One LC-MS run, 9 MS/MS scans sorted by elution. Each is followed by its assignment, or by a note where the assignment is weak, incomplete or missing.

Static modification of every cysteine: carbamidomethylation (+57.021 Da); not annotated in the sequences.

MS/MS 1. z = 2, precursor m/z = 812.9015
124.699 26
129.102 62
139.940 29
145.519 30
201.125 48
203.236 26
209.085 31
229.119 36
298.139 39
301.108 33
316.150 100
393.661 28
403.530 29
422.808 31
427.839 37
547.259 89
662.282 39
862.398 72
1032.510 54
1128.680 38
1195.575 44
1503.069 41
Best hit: VTDIYAVTVDGNSNR with an M+1 precursor - high
Elemental formula: C68H110N20O26
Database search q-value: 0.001
Annotation: 201.13 is b2, 229.12 is internal DI, 298.14 is b3-H2O, 316.15 is b3, 547.26 is y5, 662.28 is y6, 862.40 is y8, 1032.51 is y10, 1195.58 is y11

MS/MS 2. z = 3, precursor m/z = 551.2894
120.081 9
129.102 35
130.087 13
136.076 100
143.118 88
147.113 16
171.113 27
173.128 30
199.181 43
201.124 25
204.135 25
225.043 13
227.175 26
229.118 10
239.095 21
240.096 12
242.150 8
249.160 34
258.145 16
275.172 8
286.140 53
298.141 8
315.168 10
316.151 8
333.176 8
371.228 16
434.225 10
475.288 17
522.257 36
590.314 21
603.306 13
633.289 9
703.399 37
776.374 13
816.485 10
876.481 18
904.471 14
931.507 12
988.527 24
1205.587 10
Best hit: GLYIDSVKDNLTEGK - medium
Annotation: 129.10 is y1-H2O, 130.09 is y1-NH3, 136.08 is Y immonium, 143.12 is a2, 147.11 is y1, 171.11 is b2, 201.12 is internal ID-CO, 204.14 is y2, 229.12 is internal ID, 315.17 is y3-H2O, 316.15 is y3-NH3, 333.18 is y3, 434.23 is y4, 603.31 is y11^2, 776.37 is y7, 876.48 is b8, 904.47 is y8, 1205.59 is y11

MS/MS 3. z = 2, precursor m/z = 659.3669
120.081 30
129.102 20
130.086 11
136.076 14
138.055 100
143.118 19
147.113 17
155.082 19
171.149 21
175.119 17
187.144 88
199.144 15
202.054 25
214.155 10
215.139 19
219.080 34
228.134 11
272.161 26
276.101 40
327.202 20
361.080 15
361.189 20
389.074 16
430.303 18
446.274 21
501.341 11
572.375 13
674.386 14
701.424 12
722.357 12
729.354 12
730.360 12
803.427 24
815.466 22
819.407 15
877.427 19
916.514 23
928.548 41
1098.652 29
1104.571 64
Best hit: AM(ox)GILNEAAGLIK with an M+1 precursor - high
Elemental formula: C57H101N15O18S
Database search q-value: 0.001
Annotation: 129.10 is y1-H2O, 130.09 is y1-NH3, 147.11 is y1, 155.08 is b2-CH4SO, 219.08 is b2, 276.10 is b3, 430.30 is y4, 501.34 is y5, 572.38 is y6, 701.42 is y7, 815.47 is y8, 928.55 is y9, 1098.65 is y11

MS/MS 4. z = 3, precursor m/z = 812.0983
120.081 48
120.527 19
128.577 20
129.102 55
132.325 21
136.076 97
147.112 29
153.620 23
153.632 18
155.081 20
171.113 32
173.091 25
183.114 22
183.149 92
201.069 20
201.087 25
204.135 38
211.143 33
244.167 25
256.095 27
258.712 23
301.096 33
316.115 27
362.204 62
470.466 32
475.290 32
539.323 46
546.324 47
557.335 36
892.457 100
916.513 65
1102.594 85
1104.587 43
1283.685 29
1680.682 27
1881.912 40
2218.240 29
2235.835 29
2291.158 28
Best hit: EVTKVPVYVAEDPISCVALGTGK with an M+2 precursor - fairly high
Elemental formula: C108H178N26O35S
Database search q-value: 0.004
Annotation: 129.10 is y1-H2O, 136.08 is Y immonium, 147.11 is y1, 171.11 is internal VA, 173.09 is y4-NH3^2, 183.15 is internal PI-CO, 201.09 is internal AE, 204.14 is y2, 211.14 is internal PI, 316.12 is internal AED, 362.20 is y4, 475.29 is y5, 539.32 is b5-H2O, 546.32 is y6, 557.34 is b5, 892.46 is y9, 916.51 is b8, 1102.59 is y11

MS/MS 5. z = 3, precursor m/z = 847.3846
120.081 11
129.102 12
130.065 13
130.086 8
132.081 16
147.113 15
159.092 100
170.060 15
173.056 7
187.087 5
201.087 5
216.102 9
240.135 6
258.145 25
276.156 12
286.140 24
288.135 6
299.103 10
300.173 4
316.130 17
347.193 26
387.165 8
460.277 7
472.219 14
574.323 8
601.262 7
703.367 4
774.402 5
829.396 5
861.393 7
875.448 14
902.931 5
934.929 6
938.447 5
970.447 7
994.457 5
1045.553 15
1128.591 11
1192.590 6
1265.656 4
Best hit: DGLWEAFNN(deam)YHM(ox)GITAENIAEK - low / DGLWEAFN(deam)NYHM(ox)GITAENIAEK - low
The peaks do not settle the modification site.
Annotation for the first candidate: 120.08 is F immonium, 129.10 is y1-H2O, 130.09 is y1-NH3, 147.11 is y1, 159.09 is W immonium, 173.06 is b2, 201.09 is internal EA, 258.15 is a3, 276.16 is y2, 286.14 is b3, 288.14 is internal WE-CO, 300.17 is internal LW, 316.13 is internal WE, 347.19 is y3, 387.17 is internal WEA, 460.28 is y4, 472.22 is b4, 574.32 is y5, 601.26 is b5, 703.37 is y6, 774.40 is y7, 829.40 is y15-CH4SO^2, 861.39 is y15^2, 875.45 is y8, 902.93 is y16-CH4SO^2, 934.93 is y16^2, 938.45 is y17-CH4SO^2, 970.45 is y17^2, 1045.55 is y10, 1128.59 is y11-CH4SO, 1192.59 is y11, 1265.66 is y12-CH4SO

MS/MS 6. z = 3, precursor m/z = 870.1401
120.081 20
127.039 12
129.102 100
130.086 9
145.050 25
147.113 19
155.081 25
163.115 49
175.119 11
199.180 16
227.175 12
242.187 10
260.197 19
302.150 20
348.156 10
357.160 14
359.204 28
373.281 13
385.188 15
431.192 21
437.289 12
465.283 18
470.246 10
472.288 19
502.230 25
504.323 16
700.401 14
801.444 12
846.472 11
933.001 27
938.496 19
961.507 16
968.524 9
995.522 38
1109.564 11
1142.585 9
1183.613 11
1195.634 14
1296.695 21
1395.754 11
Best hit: LKPGFEAPVCIVTSIGHTVEIPSR with an M+1 precursor - high
Elemental formula: C117H191N31O34S
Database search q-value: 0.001
Annotation: 120.08 is F immonium, 175.12 is y1, 242.19 is b2, 302.15 is internal PGF, 348.16 is internal FEA, 357.16 is internal PVC, 359.20 is y3, 431.19 is internal PGFE, 470.25 is internal PVCI, 472.29 is y4, 502.23 is internal PGFEA, 700.40 is y6, 801.44 is y7, 933.00 is y17^2, 938.50 is y8, 968.52 is y18^2, 995.52 is y9, 1183.61 is y22^2, 1195.63 is y11, 1296.70 is y12, 1395.75 is y13

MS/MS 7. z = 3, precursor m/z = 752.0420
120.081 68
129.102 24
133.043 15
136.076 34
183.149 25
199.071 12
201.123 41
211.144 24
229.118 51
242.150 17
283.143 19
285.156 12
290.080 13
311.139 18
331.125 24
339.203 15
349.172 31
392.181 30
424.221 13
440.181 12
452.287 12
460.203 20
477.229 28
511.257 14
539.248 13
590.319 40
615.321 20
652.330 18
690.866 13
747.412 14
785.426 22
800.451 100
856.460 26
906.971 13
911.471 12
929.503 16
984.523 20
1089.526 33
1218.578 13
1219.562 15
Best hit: VEYFIVNGLECEPLLQSDK with an M+1 precursor - fairly high / VEYFIVN(deam)GLECEPLLQSDK - very low
The 1 Da shift has two readings: isotope or deamidation.
Elemental formula: C101H157N23O33S
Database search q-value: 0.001
Annotation for the first candidate: 120.08 is F immonium, 129.10 is y1-H2O, 133.04 is C(cam) immonium, 136.08 is Y immonium, 183.15 is internal PL-CO, 201.12 is a2, 211.14 is internal PL, 229.12 is b2, 242.15 is internal LQ, 283.14 is internal YF-CO, 285.16 is internal NGL, 290.08 is internal EC, 311.14 is internal YF, 331.13 is internal QSD, 349.17 is y3, 392.18 is b3, 424.22 is internal YFI, 440.18 is internal EYF, 452.29 is internal PLLQ, 460.20 is y4-NH3, 477.23 is y4, 511.26 is a4, 539.25 is b4, 590.32 is y5, 652.33 is b5, 800.45 is y7, 911.47 is y8-H2O, 929.50 is y8, 1089.53 is y9, 1218.58 is y10

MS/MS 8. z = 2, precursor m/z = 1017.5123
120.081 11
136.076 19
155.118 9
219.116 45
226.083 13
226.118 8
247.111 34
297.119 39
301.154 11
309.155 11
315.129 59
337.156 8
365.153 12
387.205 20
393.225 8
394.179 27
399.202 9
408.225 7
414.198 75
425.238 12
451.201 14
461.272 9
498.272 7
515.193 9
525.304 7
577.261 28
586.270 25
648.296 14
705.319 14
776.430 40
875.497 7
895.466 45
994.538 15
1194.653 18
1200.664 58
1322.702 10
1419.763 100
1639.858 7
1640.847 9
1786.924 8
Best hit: M(ox)VFGYPGATVVPIYEAFR with an M+1 precursor - high
Elemental formula: C97H141N21O25S
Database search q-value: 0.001
Annotation: 120.08 is F immonium, 136.08 is Y immonium, 219.12 is a2, 226.12 is internal PGA, 247.11 is b2, 387.21 is b4-CH4SO, 393.23 is y3, 394.18 is b3, 451.20 is b4, 525.30 is internal PGATVV, 895.47 is y7, 994.54 is y8, 1194.65 is y10, 1322.70 is y12, 1419.76 is y13, 1639.86 is y15, 1786.92 is y16

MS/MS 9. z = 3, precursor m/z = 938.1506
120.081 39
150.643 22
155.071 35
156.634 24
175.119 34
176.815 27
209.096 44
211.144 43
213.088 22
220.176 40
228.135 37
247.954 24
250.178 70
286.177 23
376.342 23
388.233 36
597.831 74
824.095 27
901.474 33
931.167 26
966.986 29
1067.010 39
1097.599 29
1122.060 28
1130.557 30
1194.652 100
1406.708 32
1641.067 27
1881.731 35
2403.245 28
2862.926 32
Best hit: INVDYEIFAEIVPDPPVDIVAN(deam)GVGR - fairly high
Elemental formula: C128H198N30O41
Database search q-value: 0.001
Annotation: 120.08 is F immonium, 175.12 is y1, 228.14 is b2, 388.23 is y4, 597.83 is y12^2, 901.47 is y9, 1097.60 is y11, 1194.65 is y12, 1406.71 is b12

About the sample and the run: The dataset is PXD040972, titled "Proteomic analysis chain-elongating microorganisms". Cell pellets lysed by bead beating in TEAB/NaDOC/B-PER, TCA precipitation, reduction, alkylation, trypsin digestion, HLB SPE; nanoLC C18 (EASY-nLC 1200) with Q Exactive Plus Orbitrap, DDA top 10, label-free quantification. Cleavage enzyme: trypsin. The technique used to fragment the peptides was HCD.